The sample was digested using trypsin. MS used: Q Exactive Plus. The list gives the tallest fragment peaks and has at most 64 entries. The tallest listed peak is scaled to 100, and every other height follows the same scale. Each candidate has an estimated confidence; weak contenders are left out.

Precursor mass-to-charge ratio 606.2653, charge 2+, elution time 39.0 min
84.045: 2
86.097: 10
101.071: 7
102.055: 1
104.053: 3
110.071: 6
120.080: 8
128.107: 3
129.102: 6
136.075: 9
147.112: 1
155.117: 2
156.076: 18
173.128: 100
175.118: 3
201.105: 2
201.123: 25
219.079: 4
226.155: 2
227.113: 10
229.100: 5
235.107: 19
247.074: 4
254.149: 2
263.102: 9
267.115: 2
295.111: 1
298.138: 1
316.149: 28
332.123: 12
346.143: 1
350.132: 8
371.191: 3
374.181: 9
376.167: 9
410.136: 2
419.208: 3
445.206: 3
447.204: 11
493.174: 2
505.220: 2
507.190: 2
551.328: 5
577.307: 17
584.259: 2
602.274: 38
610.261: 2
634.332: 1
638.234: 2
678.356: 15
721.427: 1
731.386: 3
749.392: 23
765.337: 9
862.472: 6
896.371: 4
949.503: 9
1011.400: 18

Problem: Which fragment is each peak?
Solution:
104.053,imm. M
110.071,imm. H
120.080,imm. F
136.075,imm. Y
156.076,y1
173.128,a2
201.105,internal PM-28
201.123,b2
219.079,internal DM-28
227.113,y2
229.100,internal PM
247.074,internal DM
267.115,internal MY-28
295.111,internal MY
298.138,b3-18
316.149,b3
346.143,internal VDM
374.181,y3
376.167,internal PMF
410.136,internal DMY
447.204,internal PMFA
505.220,y4
507.190,internal DMYP
602.274,y5
765.337,y6
896.371,y7
1011.400,y8

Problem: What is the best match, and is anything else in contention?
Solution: TVDMYPMFAH
P(correct): 0.99

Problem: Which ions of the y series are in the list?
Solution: y1, y2, y3, y4, y5, y6, y7 and y8.

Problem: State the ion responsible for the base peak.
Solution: You are looking at a2 at m/z 173.128, which corresponds to the first 2 residues (TV), charge 1+, minus CO.

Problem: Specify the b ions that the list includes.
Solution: b2 and b3.